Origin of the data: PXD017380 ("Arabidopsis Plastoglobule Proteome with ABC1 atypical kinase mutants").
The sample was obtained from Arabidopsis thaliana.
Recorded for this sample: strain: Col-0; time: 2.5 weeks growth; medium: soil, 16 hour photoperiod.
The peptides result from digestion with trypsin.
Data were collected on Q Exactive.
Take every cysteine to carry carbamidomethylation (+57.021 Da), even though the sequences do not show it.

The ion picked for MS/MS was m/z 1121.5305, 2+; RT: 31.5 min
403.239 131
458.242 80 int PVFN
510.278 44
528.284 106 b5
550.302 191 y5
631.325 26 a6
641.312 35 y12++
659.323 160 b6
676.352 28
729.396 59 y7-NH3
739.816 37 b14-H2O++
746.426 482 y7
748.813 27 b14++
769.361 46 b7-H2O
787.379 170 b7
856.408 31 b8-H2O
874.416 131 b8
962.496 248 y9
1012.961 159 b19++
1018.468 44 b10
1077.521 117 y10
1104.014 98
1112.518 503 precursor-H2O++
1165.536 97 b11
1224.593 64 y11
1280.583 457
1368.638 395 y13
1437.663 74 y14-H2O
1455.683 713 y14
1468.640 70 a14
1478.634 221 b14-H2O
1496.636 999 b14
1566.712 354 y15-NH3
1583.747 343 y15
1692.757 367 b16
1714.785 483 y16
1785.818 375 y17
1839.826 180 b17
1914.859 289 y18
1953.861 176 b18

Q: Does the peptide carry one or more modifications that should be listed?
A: No, there is none to report.

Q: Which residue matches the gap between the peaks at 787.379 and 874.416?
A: The spacing comes out at 87.037. That corresponds to serine (S), residue mass 87.032.

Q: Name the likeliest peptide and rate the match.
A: KAQEAMQSSGFDSEPVFNAAK, probability 99%

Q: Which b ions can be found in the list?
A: b5, b6, b7, b8, b10, b11, b14, b16, b17, b18 and b19.

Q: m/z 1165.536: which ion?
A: Ion b11 is the peak at m/z 1165.536: the first 11 residues (KAQEAMQSSGF), charge 1+.

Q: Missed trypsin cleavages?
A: 1, after K1.